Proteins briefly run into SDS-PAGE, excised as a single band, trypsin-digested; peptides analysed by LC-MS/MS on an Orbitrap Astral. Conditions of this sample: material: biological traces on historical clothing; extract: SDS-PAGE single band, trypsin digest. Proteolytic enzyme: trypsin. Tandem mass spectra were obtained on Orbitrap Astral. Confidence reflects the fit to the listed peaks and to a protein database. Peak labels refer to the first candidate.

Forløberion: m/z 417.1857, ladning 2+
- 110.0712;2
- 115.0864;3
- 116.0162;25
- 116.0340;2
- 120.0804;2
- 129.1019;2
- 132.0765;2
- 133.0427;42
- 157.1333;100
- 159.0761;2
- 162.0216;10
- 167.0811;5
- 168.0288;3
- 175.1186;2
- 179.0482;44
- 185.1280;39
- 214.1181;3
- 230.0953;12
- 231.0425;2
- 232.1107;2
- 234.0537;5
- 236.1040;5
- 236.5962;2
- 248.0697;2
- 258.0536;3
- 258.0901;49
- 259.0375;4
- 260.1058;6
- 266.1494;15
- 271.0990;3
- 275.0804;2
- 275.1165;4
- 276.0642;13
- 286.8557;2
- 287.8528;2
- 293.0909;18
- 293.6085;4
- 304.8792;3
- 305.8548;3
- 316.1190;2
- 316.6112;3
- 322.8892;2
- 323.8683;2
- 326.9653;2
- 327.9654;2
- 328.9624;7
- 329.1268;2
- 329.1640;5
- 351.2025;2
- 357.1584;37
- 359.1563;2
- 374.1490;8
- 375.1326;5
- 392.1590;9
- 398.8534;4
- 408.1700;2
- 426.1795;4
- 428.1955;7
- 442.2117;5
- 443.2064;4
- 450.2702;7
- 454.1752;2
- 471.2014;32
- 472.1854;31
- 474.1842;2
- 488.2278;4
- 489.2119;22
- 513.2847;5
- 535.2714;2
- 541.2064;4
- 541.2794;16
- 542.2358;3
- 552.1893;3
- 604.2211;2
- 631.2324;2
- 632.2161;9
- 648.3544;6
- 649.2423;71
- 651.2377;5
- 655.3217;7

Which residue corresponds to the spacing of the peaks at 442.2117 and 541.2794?
The match is valine (V): gap 99.0677, residue mass 99.0684.

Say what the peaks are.
133.04 immonium C(cam) | 157.13 a2 | 179.05 y1 | 185.13 b2 | 214.12 int. VN | 230.10 int. PC(+57.02)-CO | 232.11 int. C(+57.02)V-CO | 258.09 int. PC(+57.02) | 260.11 int. C(+57.02)V | 275.08 y2-H2O | 276.06 y2-NH3 | 293.09 y2 | 357.16 int. PC(+57.02)V | 374.15 y3-H2O | 375.13 y3-NH3 | 392.16 y3 | 442.21 b4 | 471.20 int. PC(+57.02)VN | 513.28 a5 | 541.28 b5 | 552.19 y4 | 632.22 y5-NH3 | 649.24 y5 | 655.32 b6

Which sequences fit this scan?
ALPC(+57.02)VNC(+57.02) [98%]

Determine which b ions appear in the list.
b2, b4, b5 and b6.

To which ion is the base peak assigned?
The signal at m/z 157.1333 corresponds to a2, namely the first 2 residues (AL), charge 1+, minus CO.

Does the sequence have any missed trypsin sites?
No.

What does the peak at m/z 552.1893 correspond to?
m/z 552.1893 is labelled y4, which refers to the last 4 residues (CVNC), charge 1+.